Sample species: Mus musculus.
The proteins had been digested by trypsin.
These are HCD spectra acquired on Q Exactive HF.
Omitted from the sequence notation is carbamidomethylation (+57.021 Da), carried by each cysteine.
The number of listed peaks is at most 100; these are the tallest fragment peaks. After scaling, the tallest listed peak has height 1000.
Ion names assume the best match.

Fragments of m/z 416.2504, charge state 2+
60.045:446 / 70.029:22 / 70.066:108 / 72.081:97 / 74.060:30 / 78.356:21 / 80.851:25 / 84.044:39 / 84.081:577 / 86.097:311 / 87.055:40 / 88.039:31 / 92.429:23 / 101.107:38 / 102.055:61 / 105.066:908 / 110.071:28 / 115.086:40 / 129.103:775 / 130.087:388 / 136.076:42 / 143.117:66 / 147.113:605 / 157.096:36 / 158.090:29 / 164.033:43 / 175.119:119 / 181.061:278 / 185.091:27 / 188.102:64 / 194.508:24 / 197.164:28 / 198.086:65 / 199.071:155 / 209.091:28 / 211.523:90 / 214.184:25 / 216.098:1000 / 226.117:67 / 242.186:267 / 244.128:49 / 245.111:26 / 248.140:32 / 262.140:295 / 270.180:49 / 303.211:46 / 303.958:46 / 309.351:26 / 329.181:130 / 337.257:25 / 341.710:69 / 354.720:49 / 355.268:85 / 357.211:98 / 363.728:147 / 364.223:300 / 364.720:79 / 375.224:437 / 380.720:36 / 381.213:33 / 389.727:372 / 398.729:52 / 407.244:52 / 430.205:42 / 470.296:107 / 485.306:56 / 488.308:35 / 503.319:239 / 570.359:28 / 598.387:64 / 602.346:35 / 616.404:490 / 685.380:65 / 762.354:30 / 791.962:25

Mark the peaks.
60.045 → a1
84.044 → Imm-Q-NH3
84.081 → Imm-K-NH3
86.097 → Imm-L/I
88.039 → Imm-D
101.107 → Imm-K
129.103 → y1-H2O
130.087 → y1-NH3
147.113 → y1
188.102 → a2
198.086 → b2-H2O
199.071 → b2-NH3
216.098 → b2
242.186 → internal LK
244.128 → y2-H2O
245.111 → y2-NH3
262.140 → y2
329.181 → b3
355.268 → internal LKI
357.211 → y3-H2O
363.728 → y6-H2O^2
364.223 → y6-NH3^2
375.224 → y3
407.244 → precursor-H2O^2
470.296 → internal LKID
485.306 → y4-H2O
503.319 → y4
570.359 → b5
598.387 → y5-H2O
616.404 → y5

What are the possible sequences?
SQLKIDK
Confidence: 99%

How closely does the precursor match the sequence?
Theoretical m/z 416.2504; mass error +0.1 ppm.

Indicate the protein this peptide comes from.
Cytochrome b-c1 complex subunit 2, mitochondrial (Uqcrc2, Q9DB77), residues 156 to 162.